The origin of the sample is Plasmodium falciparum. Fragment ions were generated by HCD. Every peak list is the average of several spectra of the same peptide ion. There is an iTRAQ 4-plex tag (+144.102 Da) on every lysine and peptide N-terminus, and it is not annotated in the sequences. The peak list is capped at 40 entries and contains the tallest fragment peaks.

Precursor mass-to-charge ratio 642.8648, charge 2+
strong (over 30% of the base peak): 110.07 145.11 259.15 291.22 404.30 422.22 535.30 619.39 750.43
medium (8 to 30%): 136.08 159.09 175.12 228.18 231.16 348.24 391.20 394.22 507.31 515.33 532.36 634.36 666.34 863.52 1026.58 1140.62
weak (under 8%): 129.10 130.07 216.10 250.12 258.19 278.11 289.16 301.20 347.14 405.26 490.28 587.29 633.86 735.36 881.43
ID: NYLMSQLK
Confidence: near certain, 99%
Modifications: only the fixed ones; Calculated mass: 1283.7151 Da; Share of listed intensity explained: 74%; Backbone bonds with an ion: 7 of 7
Labelled peaks: 136.08 [Imm-Y], 145.11 [tag ion], 216.10 [internal-SQ], 231.16 [a1], 259.15 [b1], 291.22 [y1], 347.14 [internal-MSQ], 394.22 [a2], 404.30 [y2], 422.22 [b2], 507.31 [a3], 515.33 [y3-17], 532.36 [y3], 535.30 [b3], 619.39 [y4], 633.86 [precursor-18^2], 634.36 [precursor-17^2], 666.34 [b4], 735.36 [b5-18], 750.43 [y5], 863.52 [y6], 881.43 [b6], 1026.58 [y7]